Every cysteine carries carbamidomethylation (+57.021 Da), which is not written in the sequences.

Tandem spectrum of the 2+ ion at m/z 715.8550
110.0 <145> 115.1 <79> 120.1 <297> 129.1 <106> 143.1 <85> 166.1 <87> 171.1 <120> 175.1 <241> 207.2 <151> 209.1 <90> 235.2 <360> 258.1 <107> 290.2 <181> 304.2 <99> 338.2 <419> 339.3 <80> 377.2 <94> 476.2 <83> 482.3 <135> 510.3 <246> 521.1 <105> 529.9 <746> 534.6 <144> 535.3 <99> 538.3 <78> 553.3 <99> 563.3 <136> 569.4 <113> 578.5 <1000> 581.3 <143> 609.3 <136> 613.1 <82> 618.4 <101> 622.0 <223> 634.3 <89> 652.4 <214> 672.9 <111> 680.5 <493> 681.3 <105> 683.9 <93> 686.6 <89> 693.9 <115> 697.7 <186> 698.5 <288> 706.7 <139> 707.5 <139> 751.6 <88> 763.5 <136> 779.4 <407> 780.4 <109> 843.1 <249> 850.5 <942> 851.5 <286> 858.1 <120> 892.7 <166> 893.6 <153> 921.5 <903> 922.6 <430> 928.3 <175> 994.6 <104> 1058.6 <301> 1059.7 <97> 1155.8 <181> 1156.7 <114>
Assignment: STSPHAAVAAAEYR [very strong, 99%]
Mods: none | Formula: C61H95N19O21 | Calculated monoisotopic mass: 1429.6950 Da | Share of listed intensity explained: 65% | Bonds covered: 11 of 13 | Taxon: Toxoplasma gondii | Precursor neutral mass: 1429.695 Da
Fragment ions: 110.0 (immonium H); 171.1 (b2-H2O); 175.1 (y1); 258.1 (b3-H2O); 338.2 (y2); 482.3 (a5); 510.3 (b5); 529.9 (y10²⁺); 538.3 (y4); 553.3 (a6); 563.3 (b6-H2O); 578.5 (y11²⁺); 581.3 (b6); 609.3 (y5); 622.0 (y12²⁺); 634.3 (b7-H2O); 652.4 (b7); 680.5 (y6); 681.3 (y6 13C); 751.6 (b8); 779.4 (y7); 780.4 (y7 13C); 850.5 (y8); 851.5 (y8 13C); 921.5 (y9); 922.6 (y9 13C); 1058.6 (y10); 1059.7 (y10 13C); 1155.8 (y11); 1156.7 (y11 13C)

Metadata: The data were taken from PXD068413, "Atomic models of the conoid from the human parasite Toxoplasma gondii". The sample was prepared from Toxoplasma gondii. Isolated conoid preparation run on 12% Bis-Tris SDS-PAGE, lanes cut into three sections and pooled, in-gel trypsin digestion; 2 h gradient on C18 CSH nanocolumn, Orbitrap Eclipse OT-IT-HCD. Protease for the digest: trypsin. The data come from Orbitrap Eclipse. Fragment tolerance: 0.5 m/z.